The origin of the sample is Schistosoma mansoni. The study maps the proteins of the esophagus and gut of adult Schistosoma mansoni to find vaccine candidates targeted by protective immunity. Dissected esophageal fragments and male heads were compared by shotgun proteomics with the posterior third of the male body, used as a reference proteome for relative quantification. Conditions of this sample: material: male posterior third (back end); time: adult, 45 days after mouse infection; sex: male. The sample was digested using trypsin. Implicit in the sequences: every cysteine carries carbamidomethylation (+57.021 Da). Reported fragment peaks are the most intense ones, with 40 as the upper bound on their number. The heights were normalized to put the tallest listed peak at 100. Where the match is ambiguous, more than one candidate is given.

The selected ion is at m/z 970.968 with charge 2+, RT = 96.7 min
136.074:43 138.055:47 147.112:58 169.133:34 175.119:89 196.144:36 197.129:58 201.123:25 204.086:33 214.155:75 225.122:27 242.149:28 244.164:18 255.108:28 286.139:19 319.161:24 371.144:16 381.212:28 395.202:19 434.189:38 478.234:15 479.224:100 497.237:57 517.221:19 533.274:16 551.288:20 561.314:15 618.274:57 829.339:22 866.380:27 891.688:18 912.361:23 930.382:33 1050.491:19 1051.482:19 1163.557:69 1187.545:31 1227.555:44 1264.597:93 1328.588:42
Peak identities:
| m/z | ion |
|---|---|
| 147.11 | y1 +K |
| 319.16 | y3 +GD |
| 434.19 | y4 +D |
| 829.34 | y7 +FTM[Oxidation] |
| 930.38 | y8 +T |
| 1227.56 | y11 +PTV |
| 242.15 | b2 +QI |
| 517.22 | y5-CH4SO |
| 618.27 | y6-CH4SO |
| 1163.56 | y11-CH4SO |
| 1264.60 | y12-CH4SO |
| 225.12 | b2-NH3 |
| 395.20 | b4-H2O |
| 497.24 | b5-NH3 |
| 214.16 | a2 |
Top candidate: QIGNTVTPTVTFTM[Oxidation]DGDK [very likely]
Modifications: oxidation on M14; Share of listed intensity explained: 45%; From protein: 14 kDa fatty acid-binding protein (P29498); Protein positions: 31-48; Precursor neutral mass: 1939.921 Da